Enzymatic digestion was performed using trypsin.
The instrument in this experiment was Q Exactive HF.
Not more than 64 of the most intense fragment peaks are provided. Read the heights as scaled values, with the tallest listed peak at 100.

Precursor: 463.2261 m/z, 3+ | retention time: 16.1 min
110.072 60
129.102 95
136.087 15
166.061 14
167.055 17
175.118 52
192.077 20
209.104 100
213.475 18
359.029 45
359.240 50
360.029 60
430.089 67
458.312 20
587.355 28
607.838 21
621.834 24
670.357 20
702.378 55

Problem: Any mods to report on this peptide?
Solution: Yes, modified as follows: oxidation on M4.

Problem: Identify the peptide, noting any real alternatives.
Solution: AHSM(ox)DKDEVIAR
P(correct): 99%

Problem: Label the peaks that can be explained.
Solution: 175.118 (y1), 359.240 (y3), 458.312 (y4), 587.355 (y5), 702.378 (y6), 209.104 (b2), 110.072 (imm H)

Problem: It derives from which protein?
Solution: RNA helicase (F6W70_05590, A0AAD3X5I7, Microbacterium maritypicum), residues 225 to 236 (not unique: other genes encoding it, 3).

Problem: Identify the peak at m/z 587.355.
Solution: At m/z 587.355: y5, corresponding to the last 5 residues (EVIAR), charge 1+.

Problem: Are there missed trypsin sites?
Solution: The count is 1, after K6.

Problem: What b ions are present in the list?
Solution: b2.